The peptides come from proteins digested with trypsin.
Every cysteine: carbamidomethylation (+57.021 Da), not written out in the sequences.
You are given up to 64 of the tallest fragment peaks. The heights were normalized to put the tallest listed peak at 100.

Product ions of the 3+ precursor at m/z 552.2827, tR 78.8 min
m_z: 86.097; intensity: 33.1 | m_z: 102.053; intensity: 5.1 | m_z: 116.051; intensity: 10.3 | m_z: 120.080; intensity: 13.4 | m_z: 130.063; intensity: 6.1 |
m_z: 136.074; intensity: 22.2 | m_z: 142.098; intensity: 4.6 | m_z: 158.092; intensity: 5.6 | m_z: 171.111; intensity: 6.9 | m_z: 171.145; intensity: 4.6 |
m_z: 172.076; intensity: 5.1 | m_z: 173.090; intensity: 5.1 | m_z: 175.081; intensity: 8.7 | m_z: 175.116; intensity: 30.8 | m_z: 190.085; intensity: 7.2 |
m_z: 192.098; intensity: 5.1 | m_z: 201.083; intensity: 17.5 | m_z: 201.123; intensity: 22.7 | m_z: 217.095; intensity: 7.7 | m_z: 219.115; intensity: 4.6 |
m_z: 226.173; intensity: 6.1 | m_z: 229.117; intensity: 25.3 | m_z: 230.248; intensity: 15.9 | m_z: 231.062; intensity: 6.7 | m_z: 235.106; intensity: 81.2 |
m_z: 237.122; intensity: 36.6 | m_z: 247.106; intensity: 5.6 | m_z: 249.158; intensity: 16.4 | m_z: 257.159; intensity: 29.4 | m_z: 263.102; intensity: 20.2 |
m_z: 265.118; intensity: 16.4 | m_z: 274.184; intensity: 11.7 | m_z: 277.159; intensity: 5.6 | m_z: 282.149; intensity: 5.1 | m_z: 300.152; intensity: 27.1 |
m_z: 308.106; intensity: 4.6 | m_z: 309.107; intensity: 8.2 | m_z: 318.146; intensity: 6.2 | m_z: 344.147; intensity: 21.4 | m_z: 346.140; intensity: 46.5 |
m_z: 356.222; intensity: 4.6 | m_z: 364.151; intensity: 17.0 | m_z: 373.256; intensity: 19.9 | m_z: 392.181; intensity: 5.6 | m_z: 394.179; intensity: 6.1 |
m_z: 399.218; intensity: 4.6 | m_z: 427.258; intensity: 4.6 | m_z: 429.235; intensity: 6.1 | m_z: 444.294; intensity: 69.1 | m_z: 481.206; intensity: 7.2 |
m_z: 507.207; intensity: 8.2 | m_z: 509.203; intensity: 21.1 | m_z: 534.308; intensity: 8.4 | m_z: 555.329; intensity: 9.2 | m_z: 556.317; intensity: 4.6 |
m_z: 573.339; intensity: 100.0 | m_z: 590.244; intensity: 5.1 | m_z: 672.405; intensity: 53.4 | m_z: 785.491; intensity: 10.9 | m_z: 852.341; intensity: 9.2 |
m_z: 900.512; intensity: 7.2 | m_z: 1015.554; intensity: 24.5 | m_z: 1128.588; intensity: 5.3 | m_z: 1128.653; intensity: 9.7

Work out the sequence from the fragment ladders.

For the precursor at m/z 552.2827 in charge state 3+, the neutral mass is 1653.826 Da.

Take water plus a proton (19.018) as the start and read the y series from the C-terminus:
y1 175.116: +156.098 = R
y2 274.184: +99.068 = V
y3 373.256: +99.072 = V
y4 444.294: +71.038 = A
y5 573.339: +129.045 = E
y6 672.405: +99.066 = V
y7 785.491: +113.086 = L/I
y8 900.512: +115.021 = D
y9 1015.554: +115.042 = D
y10 1128.653: +113.099 = L/I
Step from the last y ion to MH+: 526.18 = a gap that this step does not resolve

b ions, from the N-terminus, starting at a proton (1.007):
b2 263.102: +262.095 = perhaps D + F, or M + M (order unknown)
b3 364.151: +101.049 = T

Across the two ladders, b 364.151 to the complement of y 1128.653: 163.04 = Y

Reading, N- to C-terminus: [gap 262.095]TYLDDLVEAVVR (unresolved stretches are given as masses). Read L as L or I.

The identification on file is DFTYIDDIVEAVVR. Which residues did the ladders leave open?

The gap of 262.095 is DF, calculated 262.095.
Peptide mass: 1653.825 Da (calculated).

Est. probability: 99%
Fragment matches: 86.097 imm(L/I), 102.053 imm(E), 120.080 imm(F), 136.074 imm(Y), 158.092 y1-NH3, 171.111 internal AV, 173.090 internal EA-CO, 175.116 y1, 201.083 internal EA, 201.123 internal ID-CO, 229.117 internal ID, 231.062 internal DD, 235.106 a2, 237.122 internal TY-CO, 247.106 internal TY-H2O, 249.158 internal YI-CO, 257.159 y2-NH3, 263.102 b2, 265.118 internal TY, 274.184 y2, 277.159 internal YI, 282.149 internal VEA-H2O, 300.152 internal VEA, 344.147 internal IDD, 346.140 b3-H2O, 356.222 y3-NH3, 364.151 b3, 373.256 y3, 392.181 internal YID, 399.218 internal VEAV, 427.258 y4-NH3, 444.294 y4, 507.207 internal YIDD, 509.203 b4-H2O, 555.329 y5-H2O, 556.317 y5-NH3, 573.339 y5, 672.405 y6, 785.491 y7, 852.341 b7-H2O, 900.512 y8, 1015.554 y9, 1128.653 y10